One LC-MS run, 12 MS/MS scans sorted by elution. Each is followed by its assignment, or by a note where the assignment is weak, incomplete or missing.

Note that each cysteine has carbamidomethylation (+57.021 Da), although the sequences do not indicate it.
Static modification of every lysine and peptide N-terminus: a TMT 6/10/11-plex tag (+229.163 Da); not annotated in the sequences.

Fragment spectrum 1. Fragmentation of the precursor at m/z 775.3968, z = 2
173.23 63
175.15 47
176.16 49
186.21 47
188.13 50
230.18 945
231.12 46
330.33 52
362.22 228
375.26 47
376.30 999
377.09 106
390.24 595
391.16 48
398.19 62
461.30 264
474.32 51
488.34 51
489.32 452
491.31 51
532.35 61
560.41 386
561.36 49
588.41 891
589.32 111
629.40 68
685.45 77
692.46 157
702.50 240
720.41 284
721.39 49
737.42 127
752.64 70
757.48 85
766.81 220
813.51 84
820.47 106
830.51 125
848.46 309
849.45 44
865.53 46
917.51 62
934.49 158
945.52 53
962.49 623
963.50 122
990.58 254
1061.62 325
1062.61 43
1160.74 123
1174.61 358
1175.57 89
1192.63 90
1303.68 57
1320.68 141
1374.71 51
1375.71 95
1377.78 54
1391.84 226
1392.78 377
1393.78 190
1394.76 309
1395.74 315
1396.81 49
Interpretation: CVACQNPDK
Assignment confidence: 0.99
Bond coverage: 8 of 8
From protein: E3 SUMO-protein ligase RanBP2 (RANBP2, P49792)
Assignments:
376.30 → y1
588.41 → y3
962.49 → b6
390.24 → b1
489.32 → b2
560.41 → b3
1174.61 → b8
1061.62 → y7
848.46 → b5
720.41 → b4
461.30 → a2
990.58 → y6
702.50 → y4
362.22 → a1
934.49 → a6
830.51 → y5
1160.74 → y8
963.50 → b6 iso1
589.32 → y3 iso1
820.47 → a5
1175.57 → b8 iso1
813.51 → y5-NH3
685.45 → y4-NH3
532.35 → a3
945.52 → b6-NH3
474.32 → y2-NH3
491.31 → y2
561.36 → b3 iso1
721.39 → b4 iso1
391.16 → b1 iso1
849.45 → b5 iso1
1062.61 → y7 iso1

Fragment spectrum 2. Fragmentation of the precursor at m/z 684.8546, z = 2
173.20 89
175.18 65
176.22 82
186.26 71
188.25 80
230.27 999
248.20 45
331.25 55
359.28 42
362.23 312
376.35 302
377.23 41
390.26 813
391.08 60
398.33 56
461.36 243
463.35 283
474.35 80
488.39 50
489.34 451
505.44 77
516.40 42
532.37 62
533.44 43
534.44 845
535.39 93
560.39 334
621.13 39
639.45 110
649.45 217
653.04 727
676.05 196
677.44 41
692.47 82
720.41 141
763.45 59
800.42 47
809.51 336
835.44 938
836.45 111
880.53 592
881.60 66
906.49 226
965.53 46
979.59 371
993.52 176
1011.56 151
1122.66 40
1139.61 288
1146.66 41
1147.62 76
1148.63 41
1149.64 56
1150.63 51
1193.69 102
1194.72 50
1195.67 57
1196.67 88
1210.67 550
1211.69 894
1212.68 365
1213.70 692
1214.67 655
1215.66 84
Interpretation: CVACDASK
Assignment confidence: 0.99
Bond coverage: 7 of 7
From protein: E3 SUMO-protein ligase RanBP2 (RANBP2, P49792)
Assignments:
835.44 → b5
534.44 → y3
390.26 → b1
880.53 → y6
489.34 → b2
979.59 → y7
809.51 → y5
560.39 → b3
362.23 → a1
376.35 → y1
463.35 → y2
461.36 → a2
906.49 → b6
649.45 → y4
676.05 → parent-H2O++
993.52 → b7
720.41 → b4
836.45 → b5 iso1
535.39 → y3 iso1
692.47 → a4
881.60 → y6 iso1
532.37 → a3
391.08 → b1 iso1
965.53 → a7
516.40 → y3-H2O
359.28 → y1-NH3
377.23 → y1 iso1

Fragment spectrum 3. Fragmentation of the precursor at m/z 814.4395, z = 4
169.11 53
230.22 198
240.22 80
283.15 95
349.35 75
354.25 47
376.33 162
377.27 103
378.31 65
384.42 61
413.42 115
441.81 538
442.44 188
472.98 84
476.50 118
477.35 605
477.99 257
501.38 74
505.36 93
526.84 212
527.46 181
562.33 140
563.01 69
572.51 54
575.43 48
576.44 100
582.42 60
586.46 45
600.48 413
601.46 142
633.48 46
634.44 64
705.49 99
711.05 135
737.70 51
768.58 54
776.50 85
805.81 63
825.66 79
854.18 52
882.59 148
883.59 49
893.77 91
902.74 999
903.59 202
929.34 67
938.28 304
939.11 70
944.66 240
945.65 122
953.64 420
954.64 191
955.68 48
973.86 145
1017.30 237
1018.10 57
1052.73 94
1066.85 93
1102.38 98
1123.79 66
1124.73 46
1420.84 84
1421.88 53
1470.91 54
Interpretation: not identified

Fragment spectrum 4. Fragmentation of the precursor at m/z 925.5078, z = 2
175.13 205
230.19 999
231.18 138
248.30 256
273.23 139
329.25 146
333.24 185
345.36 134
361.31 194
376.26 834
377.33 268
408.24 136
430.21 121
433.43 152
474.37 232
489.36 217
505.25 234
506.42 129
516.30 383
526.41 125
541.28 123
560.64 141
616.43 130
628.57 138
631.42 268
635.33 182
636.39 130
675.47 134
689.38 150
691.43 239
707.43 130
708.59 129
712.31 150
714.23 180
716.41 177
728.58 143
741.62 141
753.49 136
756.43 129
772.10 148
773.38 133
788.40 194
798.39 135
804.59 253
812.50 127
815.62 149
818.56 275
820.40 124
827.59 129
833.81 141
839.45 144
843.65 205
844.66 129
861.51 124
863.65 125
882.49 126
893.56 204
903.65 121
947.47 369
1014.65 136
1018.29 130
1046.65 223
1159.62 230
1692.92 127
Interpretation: MLTQDEVLWEK
Assignment confidence: 0.99
Bond coverage: 8 of 10
From protein: Major vault protein (MVP, Q14764)
Termini: one end was not made by the enzyme
Assignments:
376.26 → y1
947.47 → b6
818.56 → b5
377.33 → y1 iso1
804.59 → y4
691.43 → y3
505.25 → y2
474.37 → b2
1159.62 → b8
1046.65 → b7
361.31 → b1
333.24 → a1
1014.65 → y6-H2O
675.47 → a4
903.65 → y5

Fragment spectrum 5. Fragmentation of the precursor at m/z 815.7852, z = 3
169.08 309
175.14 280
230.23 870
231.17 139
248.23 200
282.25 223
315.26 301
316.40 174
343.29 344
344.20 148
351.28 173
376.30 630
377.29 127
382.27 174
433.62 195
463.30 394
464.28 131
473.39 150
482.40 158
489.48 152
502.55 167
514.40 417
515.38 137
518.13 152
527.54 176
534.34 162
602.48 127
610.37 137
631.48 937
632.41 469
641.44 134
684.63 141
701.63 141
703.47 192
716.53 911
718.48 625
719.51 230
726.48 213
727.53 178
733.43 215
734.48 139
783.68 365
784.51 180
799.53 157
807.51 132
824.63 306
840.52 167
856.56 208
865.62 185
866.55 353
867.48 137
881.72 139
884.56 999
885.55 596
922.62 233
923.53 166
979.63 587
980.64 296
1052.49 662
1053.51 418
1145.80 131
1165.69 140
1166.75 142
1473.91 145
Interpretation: GLNPDGTPALSTLGGFSPASK
Assignment confidence: 0.99
Bond coverage: 13 of 20
From protein: Cyclin-L1 (CCNL1, Q9UK58)
Assignments:
884.56 → b7
631.48 → y4
1052.49 → b9
376.30 → y1
718.48 → y5
885.55 → b7 iso1
979.63 → y8
632.41 → y4 iso1
1053.51 → b9 iso1
514.40 → b3
463.30 → y2
866.55 → b7-H2O
980.64 → y8 iso1
922.62 → y7
719.51 → y5 iso1
726.48 → b5
856.56 → a7
433.62 → y6++
865.62 → y6
382.27 → b2-H2O
923.53 → y7 iso1
534.34 → y3
1165.69 → b10
515.38 → b3 iso1
464.28 → y2 iso1
377.29 → y1 iso1

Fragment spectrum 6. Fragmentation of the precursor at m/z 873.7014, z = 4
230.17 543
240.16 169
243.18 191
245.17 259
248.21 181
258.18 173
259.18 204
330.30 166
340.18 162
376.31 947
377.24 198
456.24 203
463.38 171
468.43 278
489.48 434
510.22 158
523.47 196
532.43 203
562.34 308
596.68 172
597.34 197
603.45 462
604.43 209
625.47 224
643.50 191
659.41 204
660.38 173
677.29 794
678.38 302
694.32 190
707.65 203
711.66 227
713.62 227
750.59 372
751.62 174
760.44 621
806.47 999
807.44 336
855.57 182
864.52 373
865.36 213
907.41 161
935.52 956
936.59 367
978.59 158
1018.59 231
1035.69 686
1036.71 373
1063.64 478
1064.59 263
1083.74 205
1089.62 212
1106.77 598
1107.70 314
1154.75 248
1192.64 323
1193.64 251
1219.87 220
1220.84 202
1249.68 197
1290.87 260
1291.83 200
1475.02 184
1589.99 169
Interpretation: TSGSDEEQEGAGAINQNVALAIAGNNFNLK at M+1
Assignment confidence: 0.95
Bond coverage: 17 of 29
From protein: Dedicator of cytokinesis protein 8 (DOCK8, Q8NF50)
Assignments:
806.47 → b6
935.52 → b7
376.31 → y1
677.29 → b5
1035.69 → y7
1106.77 → y8
1063.64 → b8
603.45 → y3
489.48 → y2
1036.71 → y7 iso1
864.52 → y5
750.59 → y4
936.59 → b7 iso1
807.44 → b6 iso1
1192.64 → b9
1107.70 → y8 iso1
562.34 → b4
678.38 → b5 iso1
468.43 → b7++
1064.59 → b8 iso1
1290.87 → y10
1193.64 → b9 iso1
1018.59 → y7-NH3
625.47 → b10++
1219.87 → y9 or b23-H2O++
865.36 → y5 iso1
1089.62 → y8-NH3
604.43 → y3 iso1
659.41 → b5-H2O
532.43 → b8++
1291.83 → y10 iso1
377.24 → y1 iso1
1249.68 → b10
1475.02 → y12
751.62 → y4 iso1
978.59 → y6

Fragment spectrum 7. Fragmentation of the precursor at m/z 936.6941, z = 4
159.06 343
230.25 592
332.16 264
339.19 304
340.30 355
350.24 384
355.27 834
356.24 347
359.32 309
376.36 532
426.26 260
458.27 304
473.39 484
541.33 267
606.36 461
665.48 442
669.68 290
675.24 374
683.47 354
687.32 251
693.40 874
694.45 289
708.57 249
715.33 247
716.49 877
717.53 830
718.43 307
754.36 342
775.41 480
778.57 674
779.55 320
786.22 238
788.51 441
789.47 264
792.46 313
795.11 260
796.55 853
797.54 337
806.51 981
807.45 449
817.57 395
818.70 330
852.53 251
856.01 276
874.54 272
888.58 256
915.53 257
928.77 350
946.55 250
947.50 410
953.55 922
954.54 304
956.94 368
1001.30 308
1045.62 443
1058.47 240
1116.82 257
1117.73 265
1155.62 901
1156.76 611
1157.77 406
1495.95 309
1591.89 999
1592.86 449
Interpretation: DFNSIFSDM(+15.99)GAWTLPSHPPELPGPESETPGER at M+1
Assignment confidence: 0.85
Bond coverage: 9 of 31
From protein: HCLS1-associated protein X-1 (HAX1, O00165)
Assignments:
1591.89 → y15
806.51 → b5
953.55 → b6
1155.62 → y11 or b8
693.40 → b4
796.55 → y15++
775.41 → y7
606.36 → b3
807.45 → b5 iso1
788.51 → b5-H2O
956.94 → y18++
159.06 → immonium W
458.27 → y4
954.54 → b6 iso1
694.45 → b4 iso1
856.01 → y16-H2O++
541.33 → y5-H2O
1058.47 → y10

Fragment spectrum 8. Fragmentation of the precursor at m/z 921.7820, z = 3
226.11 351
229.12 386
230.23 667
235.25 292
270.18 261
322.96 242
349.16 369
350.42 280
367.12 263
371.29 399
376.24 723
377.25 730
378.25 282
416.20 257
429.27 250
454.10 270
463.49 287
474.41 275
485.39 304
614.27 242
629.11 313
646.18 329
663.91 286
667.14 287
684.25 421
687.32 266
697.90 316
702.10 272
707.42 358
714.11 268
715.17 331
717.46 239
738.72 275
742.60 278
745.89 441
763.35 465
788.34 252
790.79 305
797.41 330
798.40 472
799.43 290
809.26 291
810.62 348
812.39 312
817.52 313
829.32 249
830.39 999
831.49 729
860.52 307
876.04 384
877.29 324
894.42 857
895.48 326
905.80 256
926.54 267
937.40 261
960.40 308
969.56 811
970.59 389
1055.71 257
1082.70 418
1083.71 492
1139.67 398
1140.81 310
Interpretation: FPPLGGGGGIGYEANPGVPPATM(+15.99)SGSM
Assignment confidence: 0.65
Other possibilities: FPPLGGGGGIGYEANPGVPPATMSGSM(+15.99) 0.20
Localization is not certain.
From protein: Splicing factor, proline- and glutamine-rich (SFPQ, P23246)
Assignments (best match):
894.42 → y9
969.56 → b9
377.25 → b1
798.40 → b6
1082.70 → b10
1139.67 → b11
970.59 → b9 iso1
707.42 → b13-H2O++
797.41 → y8
895.48 → y9 iso1
629.11 → y6
1140.81 → b11 iso1
809.26 → b15++
799.43 → b6 iso1
474.41 → b2
926.54 → b18-H2O++

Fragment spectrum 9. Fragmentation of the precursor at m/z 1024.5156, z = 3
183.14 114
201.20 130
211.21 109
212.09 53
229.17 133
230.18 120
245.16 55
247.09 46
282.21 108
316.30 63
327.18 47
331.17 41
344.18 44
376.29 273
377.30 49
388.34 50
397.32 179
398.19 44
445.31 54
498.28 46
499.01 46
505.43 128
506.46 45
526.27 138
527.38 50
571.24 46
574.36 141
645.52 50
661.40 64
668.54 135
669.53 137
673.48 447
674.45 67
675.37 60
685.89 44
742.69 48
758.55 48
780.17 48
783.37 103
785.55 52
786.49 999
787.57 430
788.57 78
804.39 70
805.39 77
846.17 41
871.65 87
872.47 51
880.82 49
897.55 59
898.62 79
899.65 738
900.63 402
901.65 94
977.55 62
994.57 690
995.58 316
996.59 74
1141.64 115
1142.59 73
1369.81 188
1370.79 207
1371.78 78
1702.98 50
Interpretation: SAGEVLIPLADEYDPMFPNDYEK
Assignment confidence: 0.99
Bond coverage: 14 of 22
From protein: Splicing factor 45 (RBM17, Q96I25)
Termini: one end was not made by the enzyme
Assignments:
786.49 → b6
899.65 → b7
994.57 → y6
673.48 → b5
787.57 → b6 iso1
995.58 → y6 iso1
376.29 → y1
1369.81 → y9
574.36 → b4
668.54 → y3
505.43 → y2
1141.64 → y7
783.37 → y4
871.65 → a7
1142.59 → y7 iso1
674.45 → b5 iso1
977.55 → y6-NH3
897.55 → y5
445.31 → b3
785.55 → b13-H2O++
1702.98 → b14
388.34 → b2
645.52 → a5
377.30 → y1 iso1
758.55 → a6
506.46 → y2 iso1

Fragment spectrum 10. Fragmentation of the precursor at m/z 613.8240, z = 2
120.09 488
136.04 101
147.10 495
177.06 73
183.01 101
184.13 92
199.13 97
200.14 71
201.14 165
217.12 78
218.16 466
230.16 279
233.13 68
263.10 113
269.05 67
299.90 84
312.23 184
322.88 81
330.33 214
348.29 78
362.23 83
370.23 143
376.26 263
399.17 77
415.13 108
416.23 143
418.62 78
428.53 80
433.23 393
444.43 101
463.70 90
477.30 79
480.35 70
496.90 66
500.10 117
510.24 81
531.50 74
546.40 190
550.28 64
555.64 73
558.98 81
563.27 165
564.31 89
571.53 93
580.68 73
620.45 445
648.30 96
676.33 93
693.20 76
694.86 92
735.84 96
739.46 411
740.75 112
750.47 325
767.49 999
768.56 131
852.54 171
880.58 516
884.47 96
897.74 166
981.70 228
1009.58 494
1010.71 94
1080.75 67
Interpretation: WFGFLEAQ
Assignment confidence: 0.99
Bond coverage: 7 of 7
From protein: Bifunctional glutamate/proline--tRNA ligase (EPRS1, P07814)
Termini: one end was not made by the enzyme
Assignments:
767.49 → b4
880.58 → b5
147.10 → y1
1009.58 → b6
120.09 → immonium F
218.16 → y2
620.45 → b3
852.54 → a5
563.27 → b2
201.14 → y2-NH3
416.23 → b1
768.56 → b4 iso1
1010.71 → b6 iso1
1080.75 → b7

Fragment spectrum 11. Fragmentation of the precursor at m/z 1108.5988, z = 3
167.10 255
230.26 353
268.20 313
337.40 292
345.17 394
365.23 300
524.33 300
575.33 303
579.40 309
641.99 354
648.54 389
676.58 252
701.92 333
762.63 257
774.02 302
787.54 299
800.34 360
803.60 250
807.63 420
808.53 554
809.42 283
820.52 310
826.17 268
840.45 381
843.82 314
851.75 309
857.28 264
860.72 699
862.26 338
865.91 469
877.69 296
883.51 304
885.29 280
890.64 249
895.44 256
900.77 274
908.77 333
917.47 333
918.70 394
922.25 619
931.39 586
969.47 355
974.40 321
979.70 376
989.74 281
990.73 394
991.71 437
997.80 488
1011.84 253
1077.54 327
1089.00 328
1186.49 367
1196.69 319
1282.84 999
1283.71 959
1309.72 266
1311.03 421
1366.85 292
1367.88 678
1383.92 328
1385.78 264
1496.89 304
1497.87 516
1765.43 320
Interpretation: N(+0.98)FSGTASTSLLGPPPGLLTPPVATELSQNAR
Assignment confidence: 0.98
Bond coverage: 14 of 30
From protein: Cell cycle and apoptosis regulator protein 2 (CCAR2, Q8N163)
Assignments:
1282.84 → y12
1283.71 → y12 iso1
931.39 → y18++
808.53 → b6
345.17 → b1
918.70 → y8
979.70 → y19++
641.99 → y12++
1383.92 → y13
1196.69 → b10
820.52 → b15-H2O++
579.40 → b3
1496.89 → y14
575.33 → y5
877.69 → b7-H2O
809.42 → b6 iso1
989.74 → y9
900.77 → y8-H2O
1309.72 → b11
895.44 → b7

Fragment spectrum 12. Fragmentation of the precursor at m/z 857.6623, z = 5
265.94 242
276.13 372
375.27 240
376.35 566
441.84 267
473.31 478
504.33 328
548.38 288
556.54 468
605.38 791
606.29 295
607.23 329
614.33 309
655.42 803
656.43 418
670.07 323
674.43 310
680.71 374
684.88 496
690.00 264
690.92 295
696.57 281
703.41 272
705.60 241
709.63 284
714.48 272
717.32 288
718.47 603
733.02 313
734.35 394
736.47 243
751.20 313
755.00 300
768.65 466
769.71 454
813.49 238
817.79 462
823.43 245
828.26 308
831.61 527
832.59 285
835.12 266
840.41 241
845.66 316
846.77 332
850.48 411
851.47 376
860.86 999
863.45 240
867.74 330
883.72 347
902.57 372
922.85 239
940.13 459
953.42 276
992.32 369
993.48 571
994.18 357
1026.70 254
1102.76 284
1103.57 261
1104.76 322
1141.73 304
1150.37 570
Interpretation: ALAAVLLQALDRPASPPAPSGSQQGPEEEAAEALLTETVR at M+1
Assignment confidence: 0.90
Bond coverage: 13 of 39
From protein: Neurosecretory protein VGF (VGF, O15240)
Assignments:
860.86 → b15++
655.42 → b5
605.38 → y5
718.47 → y6
1150.37 → y22++
831.61 → y7
556.54 → b4
768.65 → b6
656.43 → b5 iso1
902.57 → y8
504.33 → y4
733.02 → b12++
606.29 → y5 iso1
832.59 → y7 iso1
1102.76 → y10
375.27 → y3
813.49 → y7-H2O

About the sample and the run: This one is from Homo sapiens. The digesting enzyme was trypsin. Acquired on Orbitrap Fusion with HCD. Low-resolution MS/MS; allow 0.5 m/z on fragment masses.